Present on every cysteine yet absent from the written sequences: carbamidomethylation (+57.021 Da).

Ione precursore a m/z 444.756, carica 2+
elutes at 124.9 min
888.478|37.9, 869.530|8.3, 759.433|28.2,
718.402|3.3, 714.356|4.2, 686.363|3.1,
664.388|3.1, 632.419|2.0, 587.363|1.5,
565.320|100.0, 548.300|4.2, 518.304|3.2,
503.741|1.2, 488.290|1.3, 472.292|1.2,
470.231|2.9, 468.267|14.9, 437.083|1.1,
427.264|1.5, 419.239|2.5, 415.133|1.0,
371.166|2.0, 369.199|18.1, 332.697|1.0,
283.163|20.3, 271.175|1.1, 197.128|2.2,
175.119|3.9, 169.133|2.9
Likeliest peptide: (-17.03)-QIVPVGHR
Posterior probability: 99%
Modifications: cyclisation to pyroglutamate on the N-terminus | Chemical formula: C40H65N13O10 | Theoretical neutral mass: 887.4977 Da | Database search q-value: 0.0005 | Observed mass: 887.497 Da | Residues the ladder does not order: Q1-I2, G6-H7
Fragment assignments:
mz,ion
175.119,y1
369.199,y3
468.267,y4
565.320,y5
283.163,y5^2+
664.388,y6
332.697,y6^2+
197.128,a2

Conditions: Taxonomy: Physcomitrium patens. The digestion used trypsin. Recorded on LTQ Orbitrap Velos.